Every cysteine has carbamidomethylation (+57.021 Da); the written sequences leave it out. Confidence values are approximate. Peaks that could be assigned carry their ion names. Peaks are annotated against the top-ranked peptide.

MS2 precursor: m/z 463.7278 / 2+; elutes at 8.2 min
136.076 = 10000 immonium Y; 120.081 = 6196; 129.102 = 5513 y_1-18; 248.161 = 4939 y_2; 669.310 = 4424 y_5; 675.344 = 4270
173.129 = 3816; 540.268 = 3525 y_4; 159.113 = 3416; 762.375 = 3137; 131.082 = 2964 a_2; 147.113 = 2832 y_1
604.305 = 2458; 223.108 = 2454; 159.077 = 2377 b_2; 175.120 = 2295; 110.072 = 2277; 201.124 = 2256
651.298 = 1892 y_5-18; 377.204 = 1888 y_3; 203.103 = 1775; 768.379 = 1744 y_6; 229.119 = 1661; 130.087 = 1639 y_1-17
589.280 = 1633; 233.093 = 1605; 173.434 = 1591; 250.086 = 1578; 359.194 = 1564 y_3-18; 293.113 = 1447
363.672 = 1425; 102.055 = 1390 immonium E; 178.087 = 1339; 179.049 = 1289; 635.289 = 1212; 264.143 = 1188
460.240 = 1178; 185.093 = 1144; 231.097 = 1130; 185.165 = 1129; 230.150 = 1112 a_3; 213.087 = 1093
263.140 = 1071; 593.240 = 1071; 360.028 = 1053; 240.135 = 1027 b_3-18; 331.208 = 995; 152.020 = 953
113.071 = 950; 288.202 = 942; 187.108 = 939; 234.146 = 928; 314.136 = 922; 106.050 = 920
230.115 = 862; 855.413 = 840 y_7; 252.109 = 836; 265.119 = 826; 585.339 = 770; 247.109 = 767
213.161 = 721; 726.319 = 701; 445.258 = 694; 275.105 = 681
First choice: ASVEYETK, almost certain
Modifications: none
Elemental formula: C40H63N9O16
Monoisotopic mass: 925.4393 Da
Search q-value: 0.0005
Observed mass: 925.441 Da

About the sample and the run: Organism(s): Arabidopsis thaliana. Sample conditions: strain: T87 cell line; material: cultured cells; genotype: stably expressing 3xFLAG-10xHis-NRPE1 and GFP; extract: anti-FLAG affinity purified Pol V complex; medium: JPL3 medium. Proteins were digested with trypsin. Tandem mass spectra were obtained on Q Exactive by means of HCD fragmentation.